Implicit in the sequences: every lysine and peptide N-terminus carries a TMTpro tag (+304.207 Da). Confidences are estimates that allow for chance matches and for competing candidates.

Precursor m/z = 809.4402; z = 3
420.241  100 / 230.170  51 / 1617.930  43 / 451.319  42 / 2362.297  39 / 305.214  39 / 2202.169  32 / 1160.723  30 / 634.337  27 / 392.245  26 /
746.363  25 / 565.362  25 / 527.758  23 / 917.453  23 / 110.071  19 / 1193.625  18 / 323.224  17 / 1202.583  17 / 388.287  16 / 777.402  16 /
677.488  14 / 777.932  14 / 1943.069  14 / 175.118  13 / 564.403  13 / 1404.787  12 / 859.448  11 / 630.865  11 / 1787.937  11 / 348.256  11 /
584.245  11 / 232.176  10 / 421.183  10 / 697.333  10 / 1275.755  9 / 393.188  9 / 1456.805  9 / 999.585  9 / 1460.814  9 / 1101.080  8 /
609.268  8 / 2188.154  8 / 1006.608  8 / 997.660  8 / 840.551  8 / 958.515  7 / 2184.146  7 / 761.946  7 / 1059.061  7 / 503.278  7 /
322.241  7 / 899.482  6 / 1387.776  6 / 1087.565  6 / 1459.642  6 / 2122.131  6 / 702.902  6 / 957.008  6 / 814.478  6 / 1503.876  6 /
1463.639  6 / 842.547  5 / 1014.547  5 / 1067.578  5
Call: N[Deamidated]M[Oxidation]QDLVEDYKNK
Confidence in the match: very high, 99%
Modified residues: deamidation on N1 and oxidation on M2; Theoretical neutral mass: 2425.2981 Da; Precursor mass error: +0.3 ppm; Matched intensity: 39%; Bonds covered: 8 of 11; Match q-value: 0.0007; Source protein: Keratin, type II cytoskeletal 5 (Krt5, Q922U2); Position in protein: 240-251; Precursor neutral mass: 2425.299 Da
What each peak is: 451.319 y1; 565.362 y2; 997.660 y3; 1160.723 y4; 1275.755 y5; 1404.787 y6; 702.902 y6++; 1503.876 y7; 420.241 b1; 1387.776 y6-NH3; 1943.069 y11-CH4SO; 503.278 b2-CH4SO; 746.363 b4-CH4SO; 859.448 b5-CH4SO; 958.515 b6-CH4SO; 1202.583 b8-CH4SO; 392.245 a1; 305.214 intact tag

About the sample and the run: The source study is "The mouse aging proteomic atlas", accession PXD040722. Origin (species): Mus musculus. Experimental condition: strain: C57BL/6J; genotype: wild type; mixed in run: ages 6, 15, 24 and 30 months. Cleavage enzyme: trypsin. Recorded on Orbitrap Fusion Lumos.